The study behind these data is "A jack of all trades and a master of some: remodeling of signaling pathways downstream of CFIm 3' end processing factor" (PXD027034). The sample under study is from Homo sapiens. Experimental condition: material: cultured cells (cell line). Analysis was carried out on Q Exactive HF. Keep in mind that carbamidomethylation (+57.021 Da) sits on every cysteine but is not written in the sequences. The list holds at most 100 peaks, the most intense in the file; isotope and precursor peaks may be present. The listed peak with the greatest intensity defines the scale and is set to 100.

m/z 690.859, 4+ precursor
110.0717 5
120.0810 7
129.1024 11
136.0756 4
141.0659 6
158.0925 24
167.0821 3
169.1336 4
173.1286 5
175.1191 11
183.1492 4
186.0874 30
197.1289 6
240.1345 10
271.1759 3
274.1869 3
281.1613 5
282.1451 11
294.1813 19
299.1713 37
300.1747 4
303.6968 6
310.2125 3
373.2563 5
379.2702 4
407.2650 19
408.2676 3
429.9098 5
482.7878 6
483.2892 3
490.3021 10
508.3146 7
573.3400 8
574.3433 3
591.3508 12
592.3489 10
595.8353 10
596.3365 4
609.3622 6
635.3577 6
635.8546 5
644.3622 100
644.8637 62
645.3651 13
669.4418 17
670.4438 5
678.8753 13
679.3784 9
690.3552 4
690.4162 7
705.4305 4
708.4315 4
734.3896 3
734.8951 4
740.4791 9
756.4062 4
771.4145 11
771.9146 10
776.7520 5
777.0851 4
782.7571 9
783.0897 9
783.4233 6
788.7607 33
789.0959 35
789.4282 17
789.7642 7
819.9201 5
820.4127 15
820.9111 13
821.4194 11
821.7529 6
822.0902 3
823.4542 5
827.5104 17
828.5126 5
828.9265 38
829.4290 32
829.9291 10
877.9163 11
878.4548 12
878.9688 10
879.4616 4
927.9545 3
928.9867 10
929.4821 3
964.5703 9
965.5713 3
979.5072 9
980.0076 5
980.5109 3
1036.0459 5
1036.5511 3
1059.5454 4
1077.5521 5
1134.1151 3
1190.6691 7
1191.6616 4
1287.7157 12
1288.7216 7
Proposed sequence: unidentified